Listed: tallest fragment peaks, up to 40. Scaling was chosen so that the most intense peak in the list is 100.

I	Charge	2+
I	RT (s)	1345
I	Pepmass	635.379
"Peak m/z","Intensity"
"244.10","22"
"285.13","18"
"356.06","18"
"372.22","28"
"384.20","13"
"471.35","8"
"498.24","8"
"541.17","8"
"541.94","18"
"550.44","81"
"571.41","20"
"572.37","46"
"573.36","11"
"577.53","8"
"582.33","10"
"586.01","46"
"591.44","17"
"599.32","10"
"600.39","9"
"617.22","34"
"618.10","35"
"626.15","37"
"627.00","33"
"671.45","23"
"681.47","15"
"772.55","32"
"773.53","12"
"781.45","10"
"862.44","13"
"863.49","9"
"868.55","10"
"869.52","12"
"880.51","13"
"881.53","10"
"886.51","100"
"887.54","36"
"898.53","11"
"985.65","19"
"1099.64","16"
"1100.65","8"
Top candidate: VANVNTVTVKPK - 0.99
Modifications: none; Elemental formula: C56H100N16O17; Bond coverage: 10 of 11; Observed mass: 1268.743 Da; Order taken from the database: P11-K12
Explained peaks: 244.10: y2; 285.13: b3; 372.22: y3; 384.20: b4; 471.35: y4; 498.24: b5; 550.44: y10++; 572.37: y5; 573.36: y5 isotope; 582.33: b6-NH3; 586.01: y11++; 599.32: b6; 626.15: parent-H2O++; 671.45: y6; 772.55: y7; 773.53: y7 isotope; 781.45: b8-H2O; 868.55: y8-H2O; 869.52: y8-NH3; 880.51: b9-H2O; 886.51: y8; 887.54: y8 isotope; 898.53: b9; 985.65: y9; 1099.64: y10; 1100.65: y10 isotope

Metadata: Cleaved with trypsin. Fragment spectra were generated by CID and measured on LTQ Orbitrap Velos. Fragment m/z values are accurate only to about 0.5.